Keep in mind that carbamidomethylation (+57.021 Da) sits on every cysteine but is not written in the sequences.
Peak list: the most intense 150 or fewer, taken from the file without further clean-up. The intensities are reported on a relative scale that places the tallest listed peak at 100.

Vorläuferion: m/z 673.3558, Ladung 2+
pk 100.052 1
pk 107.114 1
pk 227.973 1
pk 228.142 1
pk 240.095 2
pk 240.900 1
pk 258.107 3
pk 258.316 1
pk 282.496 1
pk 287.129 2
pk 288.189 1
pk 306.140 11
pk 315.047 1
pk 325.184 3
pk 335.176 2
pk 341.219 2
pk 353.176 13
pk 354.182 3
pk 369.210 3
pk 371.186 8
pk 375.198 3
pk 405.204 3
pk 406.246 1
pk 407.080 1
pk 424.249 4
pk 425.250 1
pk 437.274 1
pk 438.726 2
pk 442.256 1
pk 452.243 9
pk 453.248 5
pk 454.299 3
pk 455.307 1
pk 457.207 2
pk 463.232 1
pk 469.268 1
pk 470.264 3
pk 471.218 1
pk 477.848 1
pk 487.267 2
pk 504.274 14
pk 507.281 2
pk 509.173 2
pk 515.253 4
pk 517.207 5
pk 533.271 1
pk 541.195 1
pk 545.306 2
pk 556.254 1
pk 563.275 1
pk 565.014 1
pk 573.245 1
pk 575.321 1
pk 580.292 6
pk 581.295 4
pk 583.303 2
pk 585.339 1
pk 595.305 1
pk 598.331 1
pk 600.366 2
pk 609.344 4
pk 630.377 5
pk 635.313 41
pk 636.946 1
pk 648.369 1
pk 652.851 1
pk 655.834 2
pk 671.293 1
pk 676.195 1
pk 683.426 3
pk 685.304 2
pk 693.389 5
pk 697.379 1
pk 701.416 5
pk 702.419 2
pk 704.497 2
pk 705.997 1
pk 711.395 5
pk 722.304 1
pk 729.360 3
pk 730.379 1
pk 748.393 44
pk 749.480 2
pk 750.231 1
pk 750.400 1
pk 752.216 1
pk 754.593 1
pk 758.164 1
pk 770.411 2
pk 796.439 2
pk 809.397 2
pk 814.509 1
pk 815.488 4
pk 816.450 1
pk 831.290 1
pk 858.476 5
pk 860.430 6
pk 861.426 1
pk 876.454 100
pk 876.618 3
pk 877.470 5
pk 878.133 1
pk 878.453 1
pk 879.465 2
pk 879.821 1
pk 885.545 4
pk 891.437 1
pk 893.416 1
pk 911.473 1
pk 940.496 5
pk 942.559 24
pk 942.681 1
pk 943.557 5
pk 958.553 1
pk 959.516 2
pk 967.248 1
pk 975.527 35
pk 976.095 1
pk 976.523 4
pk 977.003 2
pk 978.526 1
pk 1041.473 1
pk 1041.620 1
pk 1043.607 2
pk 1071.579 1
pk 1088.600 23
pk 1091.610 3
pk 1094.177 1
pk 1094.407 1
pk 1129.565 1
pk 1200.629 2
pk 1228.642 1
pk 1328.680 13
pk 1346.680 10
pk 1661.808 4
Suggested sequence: EQLVQLMTDLR
Reliability: almost certain
PTMs: none; Elemental formula: C57H100N16O19S; Mass error: -7.5 ppm; Share of listed intensity explained: 57%; Cleavages seen: 6 of 10; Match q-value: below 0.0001
Annotated peaks: 240.10 b2-H2O, 258.11 b2, 353.18 b3-H2O, 354.18 b3-H2O 13C, 371.19 b3, 438.73 y7^2, 452.24 b4-H2O, 453.25 b4-H2O 13C, 454.30 internal LVQL, 455.31 internal LVQL 13C, 470.26 b4, 504.27 y4, 598.33 b5, 635.31 y5, 693.39 b6-H2O, 711.40 b6, 730.38 y6-H2O, 748.39 y6, 876.45 y7, 975.53 y8, 976.52 y8 13C, 1041.47 b9-NH3, 1071.58 y9-NH3, 1088.60 y9

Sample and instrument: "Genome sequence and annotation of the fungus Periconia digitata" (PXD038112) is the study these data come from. Source organism: Periconia digitata. Sample conditions: strain: Y3 (CNCM I-4278); material: mycelium. Digestion was done with trypsin. Acquisition instrument: timsTOF Pro.